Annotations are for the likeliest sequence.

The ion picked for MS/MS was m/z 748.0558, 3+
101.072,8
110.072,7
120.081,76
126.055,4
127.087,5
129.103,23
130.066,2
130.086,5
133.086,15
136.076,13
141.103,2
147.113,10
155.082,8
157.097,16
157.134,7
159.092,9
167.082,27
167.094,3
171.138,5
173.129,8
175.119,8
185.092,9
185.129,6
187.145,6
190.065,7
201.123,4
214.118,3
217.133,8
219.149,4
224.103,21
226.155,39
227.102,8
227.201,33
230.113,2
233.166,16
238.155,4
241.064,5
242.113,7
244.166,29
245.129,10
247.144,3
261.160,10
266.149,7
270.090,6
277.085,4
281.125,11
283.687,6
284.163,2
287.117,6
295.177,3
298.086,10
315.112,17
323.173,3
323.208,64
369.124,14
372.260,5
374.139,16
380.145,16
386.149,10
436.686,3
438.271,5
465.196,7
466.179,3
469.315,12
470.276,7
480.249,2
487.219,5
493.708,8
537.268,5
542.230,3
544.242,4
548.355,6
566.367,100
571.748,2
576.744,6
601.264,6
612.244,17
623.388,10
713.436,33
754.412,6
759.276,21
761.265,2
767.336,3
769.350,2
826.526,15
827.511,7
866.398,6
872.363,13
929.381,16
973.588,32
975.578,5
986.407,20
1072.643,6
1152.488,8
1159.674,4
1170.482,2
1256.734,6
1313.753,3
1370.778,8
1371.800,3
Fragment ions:
imm F 120.08
int(GP-CO) 127.09
y1-H2O+ 129.10
y1-NH3+ 130.09
y1+ 147.11
int(GP) 155.08
int(PS-CO) 157.10
int(PS-H2O) 167.08
int(PS) 185.09
a1+ 190.07
int(FP-CO) 217.13
int(VF-CO) 219.15
int(GPS-H2O) 224.10
y2-H2O+ 226.16
int(PE) 227.10
int(FI-CO) 233.17
int(GPS) 242.11
y2+ 244.17
int(FP) 245.13
int(VF) 247.14
int(FI) 261.16
int(PAP) 266.15
int(EM(ox)) 277.09
y5++ 283.69
int(PSV) 284.16
a2+ 287.12
b2+ 315.11
int(PPK) 323.21
y3+ 372.26
int(PEM(ox)) 374.14
b3+ 386.15
b4-H2O+ 465.20
y4+ 469.32
int(FPPK) 470.28
int(PEM(ox)L) 487.22
int(PAPEM(ox)) 542.23
int(PEM(ox)LG) 544.24
y5+ 566.37
int(PEM(ox)LGG) 601.26
b5+ 612.24
y6+ 713.44
b6+ 759.28
y7+ 826.53
b7+ 872.36
b8+ 929.38
y8+ 973.59
b9+ 986.41
y9+ 1072.64
b11-H2O+ 1152.49
y10+ 1159.67
b11+ 1170.48
y11+ 1256.73
y12+ 1313.75
y13+ 1370.78
Candidates, best first:
- (cam)-C(cam)PAPEM(ox)LGGPSVFIFPPKPK - 65%
Measured neutral mass: 2241.146 Da

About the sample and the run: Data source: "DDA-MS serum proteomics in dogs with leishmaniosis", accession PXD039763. Organism of origin: Canis lupus familiaris. Sample conditions: material: serum; extract: SCX elution 100 mM NH4HCO3. Cleavage enzyme: trypsin. The mass spectrometer was Q Exactive.